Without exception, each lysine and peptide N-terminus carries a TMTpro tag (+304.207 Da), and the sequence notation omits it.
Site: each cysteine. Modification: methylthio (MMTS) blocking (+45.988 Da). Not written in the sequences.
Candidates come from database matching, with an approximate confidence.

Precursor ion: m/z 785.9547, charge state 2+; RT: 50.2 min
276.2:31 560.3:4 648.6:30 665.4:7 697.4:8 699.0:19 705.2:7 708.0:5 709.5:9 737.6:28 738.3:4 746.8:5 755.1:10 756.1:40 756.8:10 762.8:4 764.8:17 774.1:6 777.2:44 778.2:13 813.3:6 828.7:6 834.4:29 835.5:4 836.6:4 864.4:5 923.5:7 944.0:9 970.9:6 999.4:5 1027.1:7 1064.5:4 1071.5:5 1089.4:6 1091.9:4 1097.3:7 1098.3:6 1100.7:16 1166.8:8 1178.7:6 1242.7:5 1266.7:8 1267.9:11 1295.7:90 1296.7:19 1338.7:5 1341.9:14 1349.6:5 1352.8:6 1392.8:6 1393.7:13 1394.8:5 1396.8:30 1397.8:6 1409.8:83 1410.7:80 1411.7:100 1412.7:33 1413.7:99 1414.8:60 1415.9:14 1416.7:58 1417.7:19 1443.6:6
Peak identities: 276.2 = y(2) +TR | 834.4 = y(6) | 737.6 = b(1) +K | 923.5 = b(2) +W | 1166.8 = b(4) +GW | 1295.7 = b(5) +E | 1396.8 = b(6) +T | 699.0 = b(6)^2+ | 709.5 = a(1) | 648.6 = b(5)^2+ or y(5) | 777.2 = precursor-H2O^2+ | 835.5 = y(6) isotope | 1296.7 = b(5) isotope | 1397.8 = b(6) isotope
Peptide call: KWGWETR, probability 0.95
Monoisotopic mass: 1569.8913 Da | Bond coverage: 5 of 6 | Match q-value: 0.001 | Source protein: ALK tyrosine kinase receptor (ALK, Q9UM73) | Residues: 912-918 | Order not shown by the fragments: G3-W4

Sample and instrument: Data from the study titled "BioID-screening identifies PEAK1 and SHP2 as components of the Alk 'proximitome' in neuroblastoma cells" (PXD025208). Derived from Homo sapiens. Conditions of this sample: strain: neuroblastoma cell line expressing inducible ALK-BirA*; material: cells; extract: streptavidin pull-down of biotinylated proteins. Digestion enzyme: trypsin. Instrument: Orbitrap Fusion Lumos, CID. Fragment masses are of low resolution, good to about 0.5 m/z.